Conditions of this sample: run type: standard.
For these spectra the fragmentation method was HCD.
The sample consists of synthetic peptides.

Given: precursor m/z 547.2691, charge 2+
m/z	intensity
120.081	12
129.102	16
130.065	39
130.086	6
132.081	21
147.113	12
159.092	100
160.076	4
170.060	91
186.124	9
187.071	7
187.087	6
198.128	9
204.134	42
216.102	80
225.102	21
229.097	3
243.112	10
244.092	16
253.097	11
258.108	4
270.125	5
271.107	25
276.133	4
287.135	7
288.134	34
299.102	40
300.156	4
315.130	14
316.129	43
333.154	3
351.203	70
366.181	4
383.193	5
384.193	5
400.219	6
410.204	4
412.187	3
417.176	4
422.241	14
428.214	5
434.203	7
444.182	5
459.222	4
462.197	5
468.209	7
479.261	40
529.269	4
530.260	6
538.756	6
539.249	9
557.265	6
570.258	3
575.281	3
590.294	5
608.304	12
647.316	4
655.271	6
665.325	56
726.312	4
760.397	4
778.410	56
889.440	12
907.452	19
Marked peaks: 147.113 -> y1; 204.134 -> y2; 351.203 -> y3; 422.241 -> y4; 479.261 -> y5; 608.304 -> y6; 665.325 -> y7; 778.410 -> y8; 907.452 -> y9; 316.129 -> b2; 129.102 -> y1-H2O; 130.086 -> y1-NH3; 186.124 -> y2-H2O; 590.294 -> y6-H2O; 647.316 -> y7-H2O; 760.397 -> y8-H2O; 889.440 -> y9-H2O; 288.134 -> a2; 538.756 -> precursor-NH3^2+; 187.071 -> int GE; 244.092 -> int GEG; 258.108 -> int EGA; 276.133 -> int GAF; 300.156 -> int ELG; 315.130 -> int GEGA; 333.154 -> int GAFG; 120.081 -> imm. F; 159.092 -> imm. W
Interpretation: WELGEGAFGK (99%)
Modified residues: none
Calculated monoisotopic mass: 1092.5240 Da
Mass error: -0.3 ppm
Cleavages seen: 9 of 9